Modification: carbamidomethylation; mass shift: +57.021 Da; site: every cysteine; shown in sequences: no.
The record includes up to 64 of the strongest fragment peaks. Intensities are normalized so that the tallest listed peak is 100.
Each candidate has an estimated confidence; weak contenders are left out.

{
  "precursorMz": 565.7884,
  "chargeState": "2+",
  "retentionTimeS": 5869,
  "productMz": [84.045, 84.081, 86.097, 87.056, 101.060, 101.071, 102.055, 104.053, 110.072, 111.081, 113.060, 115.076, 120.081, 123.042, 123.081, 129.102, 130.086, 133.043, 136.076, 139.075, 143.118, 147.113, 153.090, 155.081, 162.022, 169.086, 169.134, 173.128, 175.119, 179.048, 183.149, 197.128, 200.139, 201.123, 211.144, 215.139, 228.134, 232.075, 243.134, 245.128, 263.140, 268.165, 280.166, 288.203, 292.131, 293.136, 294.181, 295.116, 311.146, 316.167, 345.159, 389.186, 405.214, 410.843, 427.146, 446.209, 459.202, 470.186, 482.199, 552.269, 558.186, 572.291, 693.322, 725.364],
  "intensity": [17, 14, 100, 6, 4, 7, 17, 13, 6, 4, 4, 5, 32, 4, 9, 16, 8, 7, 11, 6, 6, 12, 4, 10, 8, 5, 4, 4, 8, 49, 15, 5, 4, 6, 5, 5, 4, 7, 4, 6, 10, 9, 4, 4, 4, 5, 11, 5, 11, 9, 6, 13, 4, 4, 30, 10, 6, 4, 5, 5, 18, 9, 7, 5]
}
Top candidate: CALNILGPLC - 85%; else CALNLLGPIC - 15%
Mods: only the fixed ones | Precursor error: -0.1 ppm | Bond coverage: 8 of 9 | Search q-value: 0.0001 | Organism: Giardia intestinalis | Observed mass: 1129.562 Da | Order not fixed by the main ion series: C1-A2
Annotation, taking the likeliest candidate: 86.097 is immonium L/I, 87.056 is immonium N, 133.043 is a_1, 179.048 is y_1, 232.075 is b_2, 268.165 is internal-LGP, 292.131 is y_2, 345.159 is b_3, 389.186 is y_3, 446.209 is y_4, 459.202 is b_4, 572.291 is b_5, 725.364 is b_7-NH3

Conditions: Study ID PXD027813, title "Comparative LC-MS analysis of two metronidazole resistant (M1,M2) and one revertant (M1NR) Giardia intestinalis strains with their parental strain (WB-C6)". Sample origin: Giardia lamblia ATCC 50803. Experimental condition: material: trophozoite cells; medium: TYI-S-33; strain: WB-C6; genotype: parental, metronidazole sensitive. The digest was prepared with trypsin. Instrument and fragmentation method: Q Exactive Plus, HCD.